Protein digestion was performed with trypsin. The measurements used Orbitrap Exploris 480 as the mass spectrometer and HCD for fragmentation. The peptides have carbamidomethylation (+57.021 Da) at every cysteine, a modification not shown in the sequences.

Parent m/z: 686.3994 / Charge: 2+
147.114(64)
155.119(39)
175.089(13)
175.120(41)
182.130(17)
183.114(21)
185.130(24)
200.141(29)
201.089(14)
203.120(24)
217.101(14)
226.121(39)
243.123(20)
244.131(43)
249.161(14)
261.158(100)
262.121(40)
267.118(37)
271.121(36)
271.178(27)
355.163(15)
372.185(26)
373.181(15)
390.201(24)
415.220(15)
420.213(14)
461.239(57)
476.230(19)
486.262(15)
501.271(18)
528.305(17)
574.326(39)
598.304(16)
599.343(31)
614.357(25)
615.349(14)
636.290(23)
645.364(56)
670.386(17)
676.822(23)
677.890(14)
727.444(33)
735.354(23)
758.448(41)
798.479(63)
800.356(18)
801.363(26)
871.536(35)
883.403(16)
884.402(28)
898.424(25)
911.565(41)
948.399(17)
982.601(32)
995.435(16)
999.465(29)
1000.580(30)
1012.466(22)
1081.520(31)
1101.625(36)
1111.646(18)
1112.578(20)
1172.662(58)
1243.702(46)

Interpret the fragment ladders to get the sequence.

The neutral mass calculated from the precursor m/z 686.3994 and charge 2+ is 1370.784 Da.

The y-ion series, read from the C-terminus, with a start of 19.018 (water plus a proton):
y1 147.114: +128.096 = K
y2 261.158: +114.044 = N
y3 390.201: +129.043 = E
y4 461.239: +71.038 = A
y5 574.326: +113.087 = L/I
y6 645.364: +71.038 = A
y7 758.448: +113.084 = L/I
y8 871.536: +113.088 = L/I
y9 1000.580: +129.044 = E
y10 1101.625: +101.045 = T
y11 1172.662: +71.037 = A
y12 1243.702: +71.040 = A
Difference between MH+ and the last y ion: 128.09 = K

From the N-terminus, the b series, with one proton (1.007) as its origin:
b2 200.141: +199.134 = a gap consistent with A + K
b3 271.178: +71.037 = A
b5 501.271: +230.093 = a gap consistent with E + T, or M + V
b6 614.357: +113.086 = L/I
b7 727.444: +113.087 = L/I
b8 798.479: +71.035 = A
b9 911.565: +113.086 = L/I
b10 982.601: +71.036 = A
b11 1111.646: +129.045 = E
Whole peptide (MH+, less water) minus the last b ion: 242.13 = a gap consistent with E + L/I, or K + N

KAATELLALAENK, calculated mass 1370.777 Da, is the peptide that was matched. Caveat: nothing in these steps tells L from I.

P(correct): 0.99
Fragment ions: [(261.158, "y2"), (147.114, "y1"), (798.479, "b8"), (1172.662, "y11"), (461.239, "y4"), (645.364, "y6"), (1243.702, "y12"), (244.131, "y2-NH3"), (911.565, "b9"), (758.448, "y7"), (574.326, "y5"), (1101.625, "y10"), (871.536, "y8"), (727.444, "b7"), (982.601, "b10"), (1000.580, "y9"), (200.141, "b2"), (271.178, "b3"), (614.357, "b6"), (390.201, "y3"), (185.130, "internal LA"), (183.114, "b2-NH3"), (1111.646, "b11"), (501.271, "b5"), (182.130, "b2-H2O"), (415.220, "internal ATEL"), (201.089, "internal AE"), (677.890, "precursor-NH3++")]